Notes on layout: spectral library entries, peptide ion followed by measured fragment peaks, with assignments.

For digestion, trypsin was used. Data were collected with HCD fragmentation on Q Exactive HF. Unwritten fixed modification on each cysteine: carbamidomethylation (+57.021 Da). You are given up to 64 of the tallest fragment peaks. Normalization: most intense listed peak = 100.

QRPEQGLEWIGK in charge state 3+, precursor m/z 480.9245
mz 101.072 intensity 34 = a1
mz 102.056 intensity 29 = immonium E
mz 110.072 intensity 36
mz 115.087 intensity 13
mz 120.081 intensity 84
mz 127.087 intensity 12
mz 129.103 intensity 96 = y1-18
mz 130.066 intensity 30
mz 130.087 intensity 39 = y1-17
mz 132.081 intensity 13
mz 136.076 intensity 68
mz 141.103 intensity 50
mz 143.118 intensity 23
mz 147.113 intensity 50 = y1
mz 159.092 intensity 78 = immonium W
mz 171.113 intensity 17
mz 175.120 intensity 25
mz 185.166 intensity 12
mz 186.123 intensity 19 = y2-18
mz 187.087 intensity 17
mz 187.144 intensity 20
mz 197.129 intensity 13
mz 199.108 intensity 15
mz 201.125 intensity 28
mz 204.135 intensity 100 = y2
mz 215.139 intensity 12
mz 216.135 intensity 17
mz 217.083 intensity 29
mz 227.103 intensity 14
mz 233.164 intensity 24
mz 249.123 intensity 16
mz 268.142 intensity 35 = b2-17
mz 272.176 intensity 36
mz 285.168 intensity 23 = b2
mz 300.170 intensity 18
mz 302.085 intensity 46
mz 311.160 intensity 12 = b5-18^2
mz 316.129 intensity 24
mz 317.220 intensity 38 = y3
mz 319.112 intensity 93
mz 332.109 intensity 15
mz 345.215 intensity 30
mz 347.106 intensity 29
mz 348.677 intensity 13 = b6^2
mz 366.120 intensity 18
mz 376.104 intensity 13
mz 420.221 intensity 17
mz 429.214 intensity 14 = int(LEW)
mz 437.154 intensity 12
mz 494.235 intensity 23 = b4-17
mz 503.300 intensity 30 = y4
mz 511.264 intensity 43 = b4
mz 531.280 intensity 15
mz 533.307 intensity 35
mz 540.225 intensity 12
mz 614.330 intensity 18 = y5-18
mz 632.343 intensity 36 = y5
mz 662.356 intensity 55
mz 679.316 intensity 25 = b6-17
mz 685.435 intensity 20
mz 696.345 intensity 41 = b6
mz 699.413 intensity 18
mz 802.444 intensity 15 = y7
mz 921.447 intensity 13 = b8-17
Conf.: 99%

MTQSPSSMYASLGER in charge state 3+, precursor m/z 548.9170
mz 119.050 intensity 5
mz 126.056 intensity 6
mz 129.066 intensity 7
mz 129.103 intensity 14
mz 130.065 intensity 7
mz 130.087 intensity 7
mz 133.086 intensity 14
mz 136.076 intensity 100 = immonium Y
mz 143.082 intensity 16
mz 147.113 intensity 10
mz 158.093 intensity 5 = y1-17
mz 160.080 intensity 8
mz 170.093 intensity 4
mz 171.077 intensity 21
mz 173.129 intensity 7
mz 175.119 intensity 20 = y1
mz 177.112 intensity 4
mz 185.092 intensity 4
mz 187.145 intensity 11
mz 188.103 intensity 31
mz 197.129 intensity 4
mz 198.088 intensity 16
mz 199.072 intensity 6
mz 205.101 intensity 5 = a2
mz 207.114 intensity 8
mz 216.098 intensity 33
mz 233.095 intensity 6 = b2
mz 234.145 intensity 20
mz 235.109 intensity 4
mz 242.150 intensity 10
mz 249.160 intensity 12
mz 254.114 intensity 6
mz 277.155 intensity 12
mz 283.177 intensity 10
mz 284.159 intensity 9
mz 311.172 intensity 12
mz 312.151 intensity 5
mz 326.146 intensity 5
mz 329.183 intensity 9 = int(ASLG)
mz 343.143 intensity 4 = b3-18
mz 344.157 intensity 6 = y3-17
mz 355.163 intensity 4
mz 361.185 intensity 31 = y3
mz 365.186 intensity 22
mz 405.214 intensity 14
mz 448.186 intensity 7 = b4
mz 474.269 intensity 15 = y4
mz 475.228 intensity 8
mz 476.219 intensity 11
mz 493.244 intensity 15
mz 517.773 intensity 6
mz 518.286 intensity 4
mz 561.301 intensity 49 = y5
mz 606.329 intensity 32
mz 632.338 intensity 48 = y6
mz 683.282 intensity 5
mz 701.295 intensity 9 = b7-18
mz 719.300 intensity 5 = b7
mz 769.393 intensity 56
mz 795.401 intensity 32 = y7
mz 832.333 intensity 5 = b8-18
mz 850.343 intensity 7 = b8
mz 882.477 intensity 27
mz 993.512 intensity 5
Conf.: 99%

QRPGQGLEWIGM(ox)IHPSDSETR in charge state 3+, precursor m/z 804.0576
mz 169.134 intensity 4
mz 175.120 intensity 8 = y1
mz 183.150 intensity 5
mz 187.108 intensity 7
mz 198.088 intensity 4
mz 205.098 intensity 4
mz 221.129 intensity 4
mz 234.145 intensity 14
mz 249.124 intensity 8
mz 268.140 intensity 8 = b2-17
mz 276.167 intensity 30 = y2
mz 285.167 intensity 12 = b2
mz 334.141 intensity 4
mz 336.167 intensity 5
mz 337.150 intensity 7
mz 349.174 intensity 5
mz 355.162 intensity 21
mz 368.161 intensity 8
mz 382.175 intensity 6
mz 383.156 intensity 14
mz 396.185 intensity 6 = y7^2
mz 401.185 intensity 4
mz 455.705 intensity 6 = y8-18^2
mz 460.209 intensity 5
mz 464.710 intensity 10 = y8^2
mz 472.278 intensity 12
mz 477.232 intensity 7
mz 492.242 intensity 20 = y4
mz 526.769 intensity 7 = b9^2
mz 583.313 intensity 4 = b10^2
mz 592.262 intensity 5
mz 611.825 intensity 6 = b11^2
mz 612.325 intensity 9 = b11^2 13C
mz 623.284 intensity 5 = y11^2
mz 685.346 intensity 5 = b12^2
mz 693.308 intensity 15
mz 773.349 intensity 4 = y7-18
mz 777.051 intensity 10
mz 778.411 intensity 5
mz 782.727 intensity 30 = parent-64^3
mz 791.355 intensity 100 = y7
mz 798.059 intensity 6 = parent-18^3
mz 798.391 intensity 13 = parent-17^3
mz 810.415 intensity 5 = b14^2
mz 810.907 intensity 6
mz 849.429 intensity 4 = b8-17
mz 866.448 intensity 16 = b8
mz 928.413 intensity 23 = y8
mz 1036.518 intensity 6
mz 1041.502 intensity 6 = y9
mz 1052.526 intensity 10 = b9
mz 1059.494 intensity 4 = b19-17^2
mz 1100.661 intensity 6
mz 1101.667 intensity 6
mz 1137.617 intensity 4 = a10
mz 1165.618 intensity 5 = b10
mz 1181.564 intensity 9 = y11-64
mz 1222.636 intensity 5 = b11
mz 1246.564 intensity 4
mz 1305.689 intensity 4
mz 1390.760 intensity 6
mz 1418.755 intensity 8 = b13-64
mz 1482.765 intensity 4 = b13
mz 1483.776 intensity 5 = b13 13C
Conf.: 99%